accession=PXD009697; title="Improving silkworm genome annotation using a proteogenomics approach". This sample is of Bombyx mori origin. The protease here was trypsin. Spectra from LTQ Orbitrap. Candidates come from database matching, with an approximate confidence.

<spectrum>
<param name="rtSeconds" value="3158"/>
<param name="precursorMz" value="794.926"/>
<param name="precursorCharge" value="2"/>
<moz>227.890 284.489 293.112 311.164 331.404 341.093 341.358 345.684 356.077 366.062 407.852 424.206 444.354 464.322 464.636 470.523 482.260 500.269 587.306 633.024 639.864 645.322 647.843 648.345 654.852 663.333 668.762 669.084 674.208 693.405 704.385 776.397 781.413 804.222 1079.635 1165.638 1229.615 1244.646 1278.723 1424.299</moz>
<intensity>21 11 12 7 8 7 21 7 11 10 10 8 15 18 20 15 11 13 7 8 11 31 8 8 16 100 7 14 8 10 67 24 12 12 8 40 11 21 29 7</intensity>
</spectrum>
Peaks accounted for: 424.206 = y3 +LEY, 781.413 = y6 +PFI, 1229.615 = y10, 693.405 = b6, 1165.638 = b10, 1278.723 = b11 +L, 639.864 = b11++, 704.385 = b12++ +E, 293.112 = y2-H2O
Suggested sequence: FLVPHVDPFILEY
Match confidence: near certain
Also possible: n/a
Modifications: none; Chemical formula: C80H113N15O19; Calculated mass: 1587.8337 Da; Intensity explained: 29%; Bond coverage: 6 of 12; Precursor neutral mass: 1587.837 Da; Termini: one end was not made by the enzyme